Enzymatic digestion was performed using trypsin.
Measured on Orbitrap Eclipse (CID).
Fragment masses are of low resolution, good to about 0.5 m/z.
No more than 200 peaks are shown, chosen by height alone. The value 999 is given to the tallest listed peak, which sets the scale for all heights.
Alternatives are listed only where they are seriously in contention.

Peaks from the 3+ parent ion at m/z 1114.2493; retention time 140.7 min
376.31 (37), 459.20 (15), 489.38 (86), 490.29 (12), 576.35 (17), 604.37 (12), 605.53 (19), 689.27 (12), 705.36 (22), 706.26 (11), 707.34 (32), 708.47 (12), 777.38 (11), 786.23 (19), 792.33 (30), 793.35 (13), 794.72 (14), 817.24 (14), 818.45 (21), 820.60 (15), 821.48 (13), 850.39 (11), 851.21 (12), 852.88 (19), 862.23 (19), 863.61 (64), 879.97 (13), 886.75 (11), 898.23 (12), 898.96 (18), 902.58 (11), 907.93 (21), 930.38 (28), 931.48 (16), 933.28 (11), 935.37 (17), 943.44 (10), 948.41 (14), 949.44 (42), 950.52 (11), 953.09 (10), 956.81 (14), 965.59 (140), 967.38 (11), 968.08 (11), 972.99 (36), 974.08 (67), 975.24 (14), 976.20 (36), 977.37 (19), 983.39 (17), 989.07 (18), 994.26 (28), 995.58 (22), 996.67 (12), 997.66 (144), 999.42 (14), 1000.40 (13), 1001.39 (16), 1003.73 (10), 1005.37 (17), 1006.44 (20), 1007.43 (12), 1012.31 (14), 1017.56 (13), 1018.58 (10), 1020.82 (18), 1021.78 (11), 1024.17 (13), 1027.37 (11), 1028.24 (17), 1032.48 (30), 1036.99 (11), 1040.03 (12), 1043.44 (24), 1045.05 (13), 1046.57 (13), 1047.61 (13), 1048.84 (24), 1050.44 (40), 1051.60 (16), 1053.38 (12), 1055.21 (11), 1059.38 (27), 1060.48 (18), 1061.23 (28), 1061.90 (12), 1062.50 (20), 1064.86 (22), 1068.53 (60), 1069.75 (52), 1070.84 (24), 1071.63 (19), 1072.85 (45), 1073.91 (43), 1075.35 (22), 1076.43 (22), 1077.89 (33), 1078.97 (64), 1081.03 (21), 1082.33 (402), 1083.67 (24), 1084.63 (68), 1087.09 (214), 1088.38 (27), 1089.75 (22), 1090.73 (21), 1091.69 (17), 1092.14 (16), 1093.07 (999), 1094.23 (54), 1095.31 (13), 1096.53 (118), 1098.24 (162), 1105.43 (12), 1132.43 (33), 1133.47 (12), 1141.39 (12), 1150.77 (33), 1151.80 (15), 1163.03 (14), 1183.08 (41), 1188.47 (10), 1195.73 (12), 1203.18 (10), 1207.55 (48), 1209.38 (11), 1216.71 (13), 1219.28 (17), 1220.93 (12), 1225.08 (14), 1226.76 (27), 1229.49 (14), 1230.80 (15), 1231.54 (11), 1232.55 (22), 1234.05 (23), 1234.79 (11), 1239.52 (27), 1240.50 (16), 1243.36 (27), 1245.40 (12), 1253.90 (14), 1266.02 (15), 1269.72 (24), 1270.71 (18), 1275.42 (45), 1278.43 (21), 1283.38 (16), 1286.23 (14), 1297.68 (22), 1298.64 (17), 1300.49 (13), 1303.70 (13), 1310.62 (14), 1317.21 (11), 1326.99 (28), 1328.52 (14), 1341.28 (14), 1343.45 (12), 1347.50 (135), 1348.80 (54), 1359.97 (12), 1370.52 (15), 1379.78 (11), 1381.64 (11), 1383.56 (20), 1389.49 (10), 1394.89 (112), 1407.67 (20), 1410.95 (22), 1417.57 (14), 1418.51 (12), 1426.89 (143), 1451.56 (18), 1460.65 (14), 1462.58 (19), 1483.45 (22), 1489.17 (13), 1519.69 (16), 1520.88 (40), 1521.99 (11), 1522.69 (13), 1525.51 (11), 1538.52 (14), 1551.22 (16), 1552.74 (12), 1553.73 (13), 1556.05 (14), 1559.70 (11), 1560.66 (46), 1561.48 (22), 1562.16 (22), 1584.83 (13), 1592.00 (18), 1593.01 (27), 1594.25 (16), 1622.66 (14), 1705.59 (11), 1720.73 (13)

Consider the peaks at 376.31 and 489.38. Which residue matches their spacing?
The difference is 113.07, which corresponds to leucine or isoleucine (L/I), residue mass 113.08.

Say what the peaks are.
376.31 (y1 +K(tmt)), 489.38 (y2 +L), 705.36 (y4 +TD), 863.61 (y6 +AS), 1347.50 (y10), 1048.84 (y16++), 1326.99 (y21++), 1520.88 (y25++), 818.45 (b13++), 997.66 (b16++ +NED), 1183.08 (b19++ +LEE), 1426.89 (b24++), 1483.45 (b25++ +L), 965.59 (y23-H2O+++), 1096.53 (y17-H2O++ or y17-NH3++), 490.29 (y2 iso1), 706.26 (y4 iso1)

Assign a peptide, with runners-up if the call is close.
- (tmt)-AAGM(ox)LSQLDLFSRNEDLEEIASTDLK(tmt) | near certain

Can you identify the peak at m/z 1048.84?
The signal at m/z 1048.84 is annotated y16++: the last 16 residues (FSRNEDLEEIASTDLK), charge 2+.

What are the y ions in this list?
y1, y2, y4, y6, y10, y16, y21 and y25.